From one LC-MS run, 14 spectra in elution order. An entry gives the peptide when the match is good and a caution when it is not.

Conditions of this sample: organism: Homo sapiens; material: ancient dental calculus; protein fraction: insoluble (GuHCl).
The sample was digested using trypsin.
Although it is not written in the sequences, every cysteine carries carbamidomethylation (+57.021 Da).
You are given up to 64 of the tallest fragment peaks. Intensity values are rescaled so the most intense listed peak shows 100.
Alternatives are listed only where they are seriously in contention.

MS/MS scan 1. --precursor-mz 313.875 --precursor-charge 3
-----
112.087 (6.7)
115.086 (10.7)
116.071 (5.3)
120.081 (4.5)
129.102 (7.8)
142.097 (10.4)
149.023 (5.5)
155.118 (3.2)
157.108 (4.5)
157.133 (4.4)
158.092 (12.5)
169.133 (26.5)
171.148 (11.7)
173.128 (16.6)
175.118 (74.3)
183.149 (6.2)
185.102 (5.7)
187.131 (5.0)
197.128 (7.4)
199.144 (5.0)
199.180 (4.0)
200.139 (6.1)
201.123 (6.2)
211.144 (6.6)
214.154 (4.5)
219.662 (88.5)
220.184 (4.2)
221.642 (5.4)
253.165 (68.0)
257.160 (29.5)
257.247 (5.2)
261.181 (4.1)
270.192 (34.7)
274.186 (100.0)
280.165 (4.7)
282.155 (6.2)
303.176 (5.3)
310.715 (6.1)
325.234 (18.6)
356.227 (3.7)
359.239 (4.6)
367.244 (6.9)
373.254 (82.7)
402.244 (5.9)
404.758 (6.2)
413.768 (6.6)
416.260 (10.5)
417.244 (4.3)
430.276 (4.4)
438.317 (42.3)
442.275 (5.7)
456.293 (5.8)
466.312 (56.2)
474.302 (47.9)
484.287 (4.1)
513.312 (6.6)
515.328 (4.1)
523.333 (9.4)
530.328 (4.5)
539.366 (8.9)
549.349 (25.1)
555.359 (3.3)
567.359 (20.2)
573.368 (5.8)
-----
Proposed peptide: LRPVTVVR
Conf.: almost certain
Modified residues: none
Elemental formula: C42H78N14O10
Observed mass: 938.603 Da
Order not shown by the fragments: none
Fragment annotation:
- 112.087: imm(R-NH3)
- 157.108: y1-H2O
- 158.092: y1-NH3
- 169.133: int(PV-CO)
- 171.148: int(VV-CO)
- 173.128: int(VT-CO)
- 175.118: y1
- 187.131: y3 2+
- 197.128: int(PV)
- 199.144: int(VV)
- 201.123: int(VT)
- 253.165: b2-NH3
- 257.160: y2-NH3
- 270.192: b2
- 274.186: y2
- 356.227: y3-NH3
- 367.244: b3
- 373.254: y3
- 404.758: y7-H2O 2+
- 413.768: y7 2+
- 438.317: a4
- 456.293: y4-H2O
- 466.312: b4
- 474.302: y4
- 539.366: a5
- 549.349: b5-H2O
- 555.359: y5-H2O
- 567.359: b5
- 573.368: y5

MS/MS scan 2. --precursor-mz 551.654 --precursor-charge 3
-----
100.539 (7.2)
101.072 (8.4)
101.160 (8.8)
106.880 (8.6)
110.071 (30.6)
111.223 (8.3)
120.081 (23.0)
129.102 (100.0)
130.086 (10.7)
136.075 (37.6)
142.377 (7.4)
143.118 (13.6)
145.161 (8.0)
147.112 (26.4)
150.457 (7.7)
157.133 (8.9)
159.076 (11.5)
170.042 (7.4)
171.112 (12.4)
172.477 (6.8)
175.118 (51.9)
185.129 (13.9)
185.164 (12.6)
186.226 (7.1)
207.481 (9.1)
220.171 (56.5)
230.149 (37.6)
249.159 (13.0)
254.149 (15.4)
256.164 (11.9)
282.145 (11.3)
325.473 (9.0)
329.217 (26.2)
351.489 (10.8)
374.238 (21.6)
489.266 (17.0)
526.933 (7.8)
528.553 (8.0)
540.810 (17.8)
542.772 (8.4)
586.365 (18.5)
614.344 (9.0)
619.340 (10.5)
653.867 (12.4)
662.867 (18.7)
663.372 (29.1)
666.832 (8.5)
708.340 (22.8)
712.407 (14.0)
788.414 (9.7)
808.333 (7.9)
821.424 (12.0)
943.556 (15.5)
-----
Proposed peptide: TKVPFHNVIKDAGVK
Conf.: almost certain
Modified residues: none
Elemental formula: C76H125N21O20
Observed mass: 1651.940 Da
Order not shown by the fragments: T1-K2, N7-K10, A12-V14
Fragment annotation:
- 110.071: imm(H)
- 120.081: imm(F)
- 129.102: y1-H2O
- 130.086: y1-NH3
- 147.112: y1
- 230.149: b2
- 329.217: b3
- 374.238: y4
- 489.266: y5
- 540.810: y10 2+
- 614.344: y11 2+
- 653.867: y12-H2O 2+
- 662.867: y12 2+
- 663.372: y12 2+ isotope
- 712.407: y13 2+
- 943.556: y9

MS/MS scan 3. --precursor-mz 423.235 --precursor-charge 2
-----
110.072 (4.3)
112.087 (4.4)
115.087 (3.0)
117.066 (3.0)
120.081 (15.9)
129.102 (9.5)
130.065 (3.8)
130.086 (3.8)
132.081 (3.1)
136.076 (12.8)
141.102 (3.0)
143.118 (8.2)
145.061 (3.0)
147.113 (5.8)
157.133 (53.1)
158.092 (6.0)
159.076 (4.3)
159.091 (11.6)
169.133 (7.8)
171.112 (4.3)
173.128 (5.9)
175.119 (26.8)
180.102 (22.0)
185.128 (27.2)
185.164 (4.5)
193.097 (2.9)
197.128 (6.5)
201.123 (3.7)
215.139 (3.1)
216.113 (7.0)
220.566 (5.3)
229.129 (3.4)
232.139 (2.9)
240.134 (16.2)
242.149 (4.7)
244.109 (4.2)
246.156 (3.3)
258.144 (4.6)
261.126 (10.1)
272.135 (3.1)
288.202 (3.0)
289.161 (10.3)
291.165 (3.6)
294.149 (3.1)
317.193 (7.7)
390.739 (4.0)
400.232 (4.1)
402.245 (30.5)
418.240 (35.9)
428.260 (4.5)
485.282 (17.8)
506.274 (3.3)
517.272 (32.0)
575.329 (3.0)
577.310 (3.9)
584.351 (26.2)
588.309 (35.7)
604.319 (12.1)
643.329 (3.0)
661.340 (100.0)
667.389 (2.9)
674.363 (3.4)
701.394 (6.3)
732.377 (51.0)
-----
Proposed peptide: LAGWTAAR
Conf.: almost certain
Modified residues: none
Elemental formula: C38H60N12O10
Observed mass: 844.455 Da
Order not shown by the fragments: none
Fragment annotation:
- 112.087: imm(R-NH3)
- 157.133: a2
- 158.092: y1-NH3
- 159.091: imm(W)
- 175.119: y1
- 185.128: b2
- 216.113: int(GW-CO)
- 229.129: y2-NH3
- 242.149: b3
- 244.109: int(GW)
- 246.156: y2
- 294.149: y5-NH3 2+
- 317.193: y3
- 400.232: y4-H2O
- 418.240: y4
- 604.319: y5
- 643.329: y6-H2O
- 661.340: y6
- 732.377: y7

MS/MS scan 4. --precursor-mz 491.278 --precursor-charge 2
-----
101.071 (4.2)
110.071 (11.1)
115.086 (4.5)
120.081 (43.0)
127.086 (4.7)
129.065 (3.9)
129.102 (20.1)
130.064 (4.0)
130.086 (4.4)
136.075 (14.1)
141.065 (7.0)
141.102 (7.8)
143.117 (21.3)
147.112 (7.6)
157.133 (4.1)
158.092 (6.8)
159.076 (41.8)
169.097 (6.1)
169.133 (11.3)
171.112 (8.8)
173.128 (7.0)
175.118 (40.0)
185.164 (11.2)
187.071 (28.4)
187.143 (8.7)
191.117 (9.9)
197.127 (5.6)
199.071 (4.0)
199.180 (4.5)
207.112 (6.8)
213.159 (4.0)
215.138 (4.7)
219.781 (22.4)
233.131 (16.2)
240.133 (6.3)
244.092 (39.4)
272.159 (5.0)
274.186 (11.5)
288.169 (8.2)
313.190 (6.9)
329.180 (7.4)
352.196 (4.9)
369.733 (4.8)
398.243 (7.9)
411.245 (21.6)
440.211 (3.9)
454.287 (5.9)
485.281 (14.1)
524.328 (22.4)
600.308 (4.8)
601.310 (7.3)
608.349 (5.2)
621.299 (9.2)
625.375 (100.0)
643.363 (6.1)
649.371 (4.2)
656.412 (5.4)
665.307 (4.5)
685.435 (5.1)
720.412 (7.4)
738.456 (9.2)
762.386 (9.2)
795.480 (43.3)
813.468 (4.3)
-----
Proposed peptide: DAGITLHVR
Conf.: almost certain
Modified residues: none
Elemental formula: C42H72N14O13
Observed mass: 980.541 Da
Order not shown by the fragments: D1-A2
Fragment annotation:
- 101.071: int(AG-CO)
- 110.071: imm(H)
- 129.065: int(AG)
- 143.117: int(GI-CO)
- 158.092: y1-NH3
- 159.076: a2
- 171.112: int(GI)
- 175.118: y1
- 187.071: b2
- 187.143: int(IT-CO)
- 197.127: int(IT-H2O)
- 215.138: int(IT)
- 244.092: b3
- 272.159: int(GIT)
- 274.186: y2
- 313.190: y5 2+
- 352.196: int(TLH)
- 369.733: y6 2+
- 398.243: y7 2+
- 411.245: y3
- 440.211: b5-H2O
- 524.328: y4
- 608.349: y5-NH3
- 625.375: y5
- 738.456: y6
- 795.480: y7

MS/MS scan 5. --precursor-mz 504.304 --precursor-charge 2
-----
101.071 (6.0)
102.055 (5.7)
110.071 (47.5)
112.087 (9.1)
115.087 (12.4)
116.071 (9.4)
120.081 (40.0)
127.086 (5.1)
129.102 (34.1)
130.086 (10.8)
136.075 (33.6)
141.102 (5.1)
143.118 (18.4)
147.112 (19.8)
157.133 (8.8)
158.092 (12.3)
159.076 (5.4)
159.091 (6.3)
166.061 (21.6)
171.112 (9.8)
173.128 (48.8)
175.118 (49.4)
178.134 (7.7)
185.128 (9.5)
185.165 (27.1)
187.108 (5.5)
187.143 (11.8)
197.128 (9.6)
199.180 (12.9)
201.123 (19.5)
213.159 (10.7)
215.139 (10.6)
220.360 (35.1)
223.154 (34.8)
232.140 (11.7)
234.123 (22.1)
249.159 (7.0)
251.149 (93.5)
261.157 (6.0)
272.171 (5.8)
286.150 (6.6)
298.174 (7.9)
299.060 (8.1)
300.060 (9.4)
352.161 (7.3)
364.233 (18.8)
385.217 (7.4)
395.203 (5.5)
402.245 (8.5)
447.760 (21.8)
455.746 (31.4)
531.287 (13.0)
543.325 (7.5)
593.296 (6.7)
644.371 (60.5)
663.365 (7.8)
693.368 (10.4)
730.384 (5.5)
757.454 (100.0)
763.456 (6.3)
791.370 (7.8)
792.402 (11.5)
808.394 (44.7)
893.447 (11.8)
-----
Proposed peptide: LHILEVQR
Conf.: highly likely
Modified residues: none
Elemental formula: C45H78N14O12
Observed mass: 1006.593 Da
Order not shown by the fragments: V6-Q7
Fragment annotation:
- 101.071: imm(Q)
- 102.055: imm(E)
- 110.071: imm(H)
- 112.087: imm(R-NH3)
- 158.092: y1-NH3
- 175.118: y1
- 223.154: a2
- 251.149: b2
- 286.150: y2-NH3
- 364.233: b3
- 385.217: y3-NH3
- 402.245: y3
- 447.760: y7 2+
- 531.287: y4
- 644.371: y5
- 757.454: y6

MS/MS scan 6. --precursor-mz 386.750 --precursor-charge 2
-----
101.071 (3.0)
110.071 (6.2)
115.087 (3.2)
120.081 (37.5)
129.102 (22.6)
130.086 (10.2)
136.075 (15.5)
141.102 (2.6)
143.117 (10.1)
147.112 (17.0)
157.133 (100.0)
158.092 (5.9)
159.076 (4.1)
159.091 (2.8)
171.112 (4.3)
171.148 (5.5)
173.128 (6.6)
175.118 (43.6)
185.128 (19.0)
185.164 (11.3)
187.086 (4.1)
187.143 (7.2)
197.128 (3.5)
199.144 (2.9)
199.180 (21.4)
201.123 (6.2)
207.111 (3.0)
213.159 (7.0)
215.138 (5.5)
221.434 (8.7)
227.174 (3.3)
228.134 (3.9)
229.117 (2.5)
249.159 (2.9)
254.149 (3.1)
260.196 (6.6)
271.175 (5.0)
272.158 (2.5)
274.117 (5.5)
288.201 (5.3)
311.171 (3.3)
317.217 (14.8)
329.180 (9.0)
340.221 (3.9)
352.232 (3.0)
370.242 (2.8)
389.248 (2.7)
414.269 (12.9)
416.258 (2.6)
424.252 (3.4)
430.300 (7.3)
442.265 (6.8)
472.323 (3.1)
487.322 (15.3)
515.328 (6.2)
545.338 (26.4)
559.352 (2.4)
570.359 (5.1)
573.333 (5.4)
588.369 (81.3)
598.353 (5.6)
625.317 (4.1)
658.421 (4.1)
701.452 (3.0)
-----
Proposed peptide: not identified
Observed mass: 771.485 Da

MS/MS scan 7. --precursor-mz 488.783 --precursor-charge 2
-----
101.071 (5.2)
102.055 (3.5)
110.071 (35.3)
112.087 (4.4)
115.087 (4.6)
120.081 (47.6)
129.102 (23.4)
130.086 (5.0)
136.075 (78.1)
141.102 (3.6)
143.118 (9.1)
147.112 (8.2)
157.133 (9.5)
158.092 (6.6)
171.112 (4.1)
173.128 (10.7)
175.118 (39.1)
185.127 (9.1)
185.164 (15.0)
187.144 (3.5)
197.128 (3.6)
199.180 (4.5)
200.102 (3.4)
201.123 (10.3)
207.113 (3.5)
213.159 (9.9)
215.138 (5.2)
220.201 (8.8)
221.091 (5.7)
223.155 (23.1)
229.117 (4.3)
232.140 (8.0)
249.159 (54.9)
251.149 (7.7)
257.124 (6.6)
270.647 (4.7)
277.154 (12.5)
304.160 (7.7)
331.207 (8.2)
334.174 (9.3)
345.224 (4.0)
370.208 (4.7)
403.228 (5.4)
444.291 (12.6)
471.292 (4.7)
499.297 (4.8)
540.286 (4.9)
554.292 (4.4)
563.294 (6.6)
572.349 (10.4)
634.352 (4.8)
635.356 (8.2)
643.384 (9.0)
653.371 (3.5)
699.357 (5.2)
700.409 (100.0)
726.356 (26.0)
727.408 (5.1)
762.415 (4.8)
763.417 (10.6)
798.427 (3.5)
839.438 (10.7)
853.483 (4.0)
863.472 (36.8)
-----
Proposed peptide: IYGAQIVGR
Conf.: almost certain
Modified residues: none
Elemental formula: C44H73N13O12
Observed mass: 975.551 Da
Order not shown by the fragments: none
Fragment annotation:
- 101.071: imm(Q)
- 112.087: imm(R-NH3)
- 136.075: imm(Y)
- 158.092: y1-NH3
- 175.118: y1
- 185.164: int(IV-CO)
- 200.102: int(AQ)
- 213.159: int(IV)
- 221.091: int(YG)
- 232.140: y2
- 249.159: a2
- 257.124: int(GAQ)
- 277.154: b2
- 331.207: y3
- 334.174: b3
- 370.208: int(GAQI)
- 444.291: y4
- 572.349: y5
- 643.384: y6
- 700.409: y7
- 727.408: b7-H2O
- 863.472: y8

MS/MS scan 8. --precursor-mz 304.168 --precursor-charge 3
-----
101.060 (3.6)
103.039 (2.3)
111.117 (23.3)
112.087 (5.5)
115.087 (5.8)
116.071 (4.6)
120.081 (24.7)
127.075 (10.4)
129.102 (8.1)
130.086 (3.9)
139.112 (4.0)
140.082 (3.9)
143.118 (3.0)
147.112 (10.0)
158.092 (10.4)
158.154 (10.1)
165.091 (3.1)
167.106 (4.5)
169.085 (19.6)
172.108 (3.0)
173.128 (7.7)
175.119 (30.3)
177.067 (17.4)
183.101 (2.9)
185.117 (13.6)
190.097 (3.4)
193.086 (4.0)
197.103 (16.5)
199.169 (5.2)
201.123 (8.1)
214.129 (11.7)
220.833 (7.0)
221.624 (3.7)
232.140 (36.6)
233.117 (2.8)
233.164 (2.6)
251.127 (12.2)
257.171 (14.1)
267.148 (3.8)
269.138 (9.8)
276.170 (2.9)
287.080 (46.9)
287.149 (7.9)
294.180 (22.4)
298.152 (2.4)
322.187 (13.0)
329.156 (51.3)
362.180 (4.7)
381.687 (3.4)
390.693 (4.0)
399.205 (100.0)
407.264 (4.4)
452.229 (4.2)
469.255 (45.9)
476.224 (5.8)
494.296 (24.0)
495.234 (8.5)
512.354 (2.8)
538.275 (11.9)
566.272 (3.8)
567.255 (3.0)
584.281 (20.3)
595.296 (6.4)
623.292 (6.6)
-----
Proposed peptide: no peptide assigned
Observed mass: 909.482 Da

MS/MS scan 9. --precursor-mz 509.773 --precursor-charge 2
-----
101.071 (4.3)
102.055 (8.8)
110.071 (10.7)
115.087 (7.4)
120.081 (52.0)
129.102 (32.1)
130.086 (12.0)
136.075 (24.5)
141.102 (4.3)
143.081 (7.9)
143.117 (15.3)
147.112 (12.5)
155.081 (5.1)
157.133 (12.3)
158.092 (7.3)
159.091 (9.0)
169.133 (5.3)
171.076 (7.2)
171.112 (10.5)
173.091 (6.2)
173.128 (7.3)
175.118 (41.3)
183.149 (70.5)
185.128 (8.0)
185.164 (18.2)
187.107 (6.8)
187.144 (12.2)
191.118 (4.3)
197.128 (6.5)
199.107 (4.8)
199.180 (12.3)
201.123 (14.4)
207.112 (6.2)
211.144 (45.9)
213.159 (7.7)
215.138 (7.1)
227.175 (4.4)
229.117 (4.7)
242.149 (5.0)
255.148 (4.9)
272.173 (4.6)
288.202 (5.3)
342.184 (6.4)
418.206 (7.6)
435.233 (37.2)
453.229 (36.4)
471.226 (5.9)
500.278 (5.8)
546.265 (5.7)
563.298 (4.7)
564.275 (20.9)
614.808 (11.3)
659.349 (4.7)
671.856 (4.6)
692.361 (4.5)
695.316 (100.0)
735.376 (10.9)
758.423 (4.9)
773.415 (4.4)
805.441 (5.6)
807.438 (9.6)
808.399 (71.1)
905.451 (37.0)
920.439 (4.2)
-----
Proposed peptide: IPLMEPYR
Conf.: almost certain
Modified residues: none
Elemental formula: C47H75N11O12S
Observed mass: 1017.531 Da
Order not shown by the fragments: P6-Y7
Fragment annotation:
- 102.055: imm(E)
- 136.075: imm(Y)
- 158.092: y1-NH3
- 175.118: y1
- 183.149: a2
- 211.144: b2
- 342.184: int(PLM)
- 418.206: y3-NH3
- 435.233: y3
- 453.229: y7 2+
- 471.226: int(PLME)
- 546.265: y4-H2O
- 564.275: y4
- 695.316: y5
- 808.399: y6
- 905.451: y7

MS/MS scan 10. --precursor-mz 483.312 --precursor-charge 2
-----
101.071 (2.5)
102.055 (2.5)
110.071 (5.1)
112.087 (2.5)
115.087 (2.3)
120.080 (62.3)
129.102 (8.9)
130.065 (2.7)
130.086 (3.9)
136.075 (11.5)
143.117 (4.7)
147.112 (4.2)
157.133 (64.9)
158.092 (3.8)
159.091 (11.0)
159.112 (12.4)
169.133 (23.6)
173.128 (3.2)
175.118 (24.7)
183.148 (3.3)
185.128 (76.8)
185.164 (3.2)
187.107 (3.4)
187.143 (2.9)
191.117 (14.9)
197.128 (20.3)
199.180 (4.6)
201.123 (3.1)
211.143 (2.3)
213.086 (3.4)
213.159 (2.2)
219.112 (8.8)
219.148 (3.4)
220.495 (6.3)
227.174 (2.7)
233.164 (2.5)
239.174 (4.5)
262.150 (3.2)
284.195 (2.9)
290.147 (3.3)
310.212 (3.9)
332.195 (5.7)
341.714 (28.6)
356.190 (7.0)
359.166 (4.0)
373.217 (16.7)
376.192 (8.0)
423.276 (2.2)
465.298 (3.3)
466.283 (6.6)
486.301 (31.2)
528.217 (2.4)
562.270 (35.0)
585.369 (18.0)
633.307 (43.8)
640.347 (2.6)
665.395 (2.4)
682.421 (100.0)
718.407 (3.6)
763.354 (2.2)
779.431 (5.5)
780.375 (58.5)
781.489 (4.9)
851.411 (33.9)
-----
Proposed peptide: AIVPVLPTR
Conf.: about even
Other contenders: ALVPVLPTR [about even]
Observed mass: 964.609 Da
Fragment annotation under the best match:
- 112.087: imm(R-NH3)
- 157.133: a2
- 158.092: y1-NH3
- 169.133: int(VP-CO)
- 175.118: y1
- 183.148: int(LP-CO)
- 185.128: b2
- 185.164: int(IV-CO)
- 197.128: int(VP)
- 211.143: int(LP)
- 213.159: int(IV)
- 284.195: b3
- 310.212: int(IVP)
- 341.714: y6 2+
- 356.190: y3-NH3
- 373.217: y3
- 486.301: y4
- 585.369: y5
- 665.395: y6-NH3
- 682.421: y6
- 781.489: y7

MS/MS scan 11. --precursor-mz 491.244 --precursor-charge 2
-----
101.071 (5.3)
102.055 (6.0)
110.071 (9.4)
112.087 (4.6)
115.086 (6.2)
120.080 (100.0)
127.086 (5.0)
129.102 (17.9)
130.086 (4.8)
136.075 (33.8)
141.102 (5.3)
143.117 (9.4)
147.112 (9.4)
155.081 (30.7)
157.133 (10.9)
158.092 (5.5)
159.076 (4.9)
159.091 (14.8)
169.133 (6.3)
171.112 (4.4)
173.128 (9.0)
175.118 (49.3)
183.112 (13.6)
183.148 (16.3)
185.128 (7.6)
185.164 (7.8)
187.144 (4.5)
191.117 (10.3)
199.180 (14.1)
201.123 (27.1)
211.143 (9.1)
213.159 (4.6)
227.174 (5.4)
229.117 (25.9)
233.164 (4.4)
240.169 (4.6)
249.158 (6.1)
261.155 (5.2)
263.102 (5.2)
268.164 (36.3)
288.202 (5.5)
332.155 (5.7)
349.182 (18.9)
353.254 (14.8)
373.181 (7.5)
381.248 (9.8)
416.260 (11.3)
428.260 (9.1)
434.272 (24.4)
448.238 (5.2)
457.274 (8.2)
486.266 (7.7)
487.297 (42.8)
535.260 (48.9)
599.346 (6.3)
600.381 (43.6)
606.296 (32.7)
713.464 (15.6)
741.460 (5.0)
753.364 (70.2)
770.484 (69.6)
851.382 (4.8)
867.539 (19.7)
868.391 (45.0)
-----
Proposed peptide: IDFAWSSR
Conf.: almost certain
Modified residues: none
Elemental formula: C45H64N12O13
Observed mass: 980.473 Da
Order not shown by the fragments: none
Fragment annotation:
- 112.087: imm(R-NH3)
- 120.080: imm(F)
- 158.092: y1-NH3
- 159.091: imm(W)
- 175.118: y1
- 201.123: a2
- 229.117: b2
- 263.102: int(DF)
- 332.155: y3-NH3
- 349.182: y3
- 535.260: y4
- 606.296: y5
- 753.364: y6
- 868.391: y7

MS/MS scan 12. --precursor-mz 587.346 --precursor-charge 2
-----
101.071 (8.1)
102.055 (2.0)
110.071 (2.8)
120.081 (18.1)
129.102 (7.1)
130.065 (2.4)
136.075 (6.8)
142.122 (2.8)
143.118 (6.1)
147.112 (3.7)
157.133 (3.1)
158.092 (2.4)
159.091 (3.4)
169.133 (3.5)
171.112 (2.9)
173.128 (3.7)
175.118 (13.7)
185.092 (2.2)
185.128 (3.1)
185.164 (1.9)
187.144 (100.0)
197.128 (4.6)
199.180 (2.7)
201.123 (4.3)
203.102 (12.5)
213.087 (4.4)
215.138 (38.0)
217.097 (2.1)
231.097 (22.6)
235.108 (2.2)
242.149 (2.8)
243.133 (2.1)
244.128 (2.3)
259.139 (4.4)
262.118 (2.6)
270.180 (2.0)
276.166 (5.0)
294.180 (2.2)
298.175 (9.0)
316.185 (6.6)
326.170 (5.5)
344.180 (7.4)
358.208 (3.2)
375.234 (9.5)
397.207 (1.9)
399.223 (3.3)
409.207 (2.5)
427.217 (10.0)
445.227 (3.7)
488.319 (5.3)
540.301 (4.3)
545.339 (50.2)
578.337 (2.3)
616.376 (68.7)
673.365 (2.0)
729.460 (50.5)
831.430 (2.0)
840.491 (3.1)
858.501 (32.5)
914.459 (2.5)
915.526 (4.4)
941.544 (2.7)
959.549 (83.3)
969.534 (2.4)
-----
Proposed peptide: TLAELASIVTR
Conf.: more likely than not
Other contenders: TLEALASIVTR [less likely]
Observed mass: 1172.677 Da
Fragment annotation under the best match:
- 102.055: imm(E)
- 158.092: y1-NH3
- 175.118: y1
- 187.144: a2
- 197.128: b2-H2O
- 215.138: b2
- 259.139: y2-NH3
- 276.166: y2
- 358.208: y3-NH3
- 375.234: y3
- 397.207: b4-H2O
- 488.319: y4
- 578.337: parent-H2O 2+
- 941.544: y9-H2O
- 959.549: y9

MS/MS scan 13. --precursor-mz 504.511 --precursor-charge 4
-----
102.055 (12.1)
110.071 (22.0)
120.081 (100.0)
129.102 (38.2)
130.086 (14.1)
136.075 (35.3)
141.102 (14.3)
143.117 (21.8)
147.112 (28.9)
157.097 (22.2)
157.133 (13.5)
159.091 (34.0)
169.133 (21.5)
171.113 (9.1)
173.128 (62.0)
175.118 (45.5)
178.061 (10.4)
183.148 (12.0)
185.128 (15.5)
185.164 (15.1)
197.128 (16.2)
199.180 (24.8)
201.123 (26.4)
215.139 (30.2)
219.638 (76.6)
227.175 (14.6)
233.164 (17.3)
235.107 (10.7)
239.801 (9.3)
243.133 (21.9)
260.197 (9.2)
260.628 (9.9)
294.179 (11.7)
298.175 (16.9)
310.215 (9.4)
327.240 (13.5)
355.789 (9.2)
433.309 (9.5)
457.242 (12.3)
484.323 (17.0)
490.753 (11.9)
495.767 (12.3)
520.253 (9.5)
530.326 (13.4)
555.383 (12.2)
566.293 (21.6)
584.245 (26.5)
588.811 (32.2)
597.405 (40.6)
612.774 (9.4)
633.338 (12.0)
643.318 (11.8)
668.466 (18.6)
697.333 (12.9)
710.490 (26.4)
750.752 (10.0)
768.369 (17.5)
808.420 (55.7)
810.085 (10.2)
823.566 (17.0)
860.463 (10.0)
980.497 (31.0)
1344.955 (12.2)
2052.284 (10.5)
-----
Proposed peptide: M[Oxidation]GHIELAAPVSHIWYFK
Conf.: highly likely
Modified residues: oxidation on M1
Elemental formula: C96H139N23O23S
Observed mass: 2014.015 Da
Order not shown by the fragments: M1-E5, P9-V10, S11-I13
Fragment annotation:
- 102.055: imm(E)
- 110.071: imm(H)
- 120.081: imm(F)
- 129.102: y1-H2O
- 130.086: y1-NH3
- 136.075: imm(Y)
- 147.112: y1
- 159.091: imm(W)
- 294.179: y2
- 457.242: y3
- 490.753: y7 2+
- 584.245: b5
- 588.811: y9 2+
- 643.318: y4
- 697.333: b6
- 768.369: b7
- 980.497: y7

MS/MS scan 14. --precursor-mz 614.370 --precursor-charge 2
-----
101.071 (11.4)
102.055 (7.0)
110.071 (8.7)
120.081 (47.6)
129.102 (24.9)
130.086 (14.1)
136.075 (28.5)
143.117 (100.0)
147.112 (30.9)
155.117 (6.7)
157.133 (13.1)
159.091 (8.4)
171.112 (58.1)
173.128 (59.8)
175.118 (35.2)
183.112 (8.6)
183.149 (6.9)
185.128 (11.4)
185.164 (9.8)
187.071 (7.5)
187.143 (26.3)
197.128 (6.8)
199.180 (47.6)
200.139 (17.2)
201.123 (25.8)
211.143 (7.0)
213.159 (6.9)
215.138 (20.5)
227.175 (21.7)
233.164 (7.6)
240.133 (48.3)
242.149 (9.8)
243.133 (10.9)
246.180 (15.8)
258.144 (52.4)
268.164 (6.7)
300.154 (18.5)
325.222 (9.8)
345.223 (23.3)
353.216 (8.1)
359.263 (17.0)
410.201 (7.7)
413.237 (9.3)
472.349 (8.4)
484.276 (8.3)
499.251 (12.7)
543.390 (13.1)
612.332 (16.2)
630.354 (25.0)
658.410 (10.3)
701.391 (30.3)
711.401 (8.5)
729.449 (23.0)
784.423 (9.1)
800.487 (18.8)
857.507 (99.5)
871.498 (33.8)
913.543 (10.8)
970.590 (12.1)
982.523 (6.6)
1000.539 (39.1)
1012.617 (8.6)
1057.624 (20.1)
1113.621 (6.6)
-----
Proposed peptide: no confident match
Observed mass: 1226.725 Da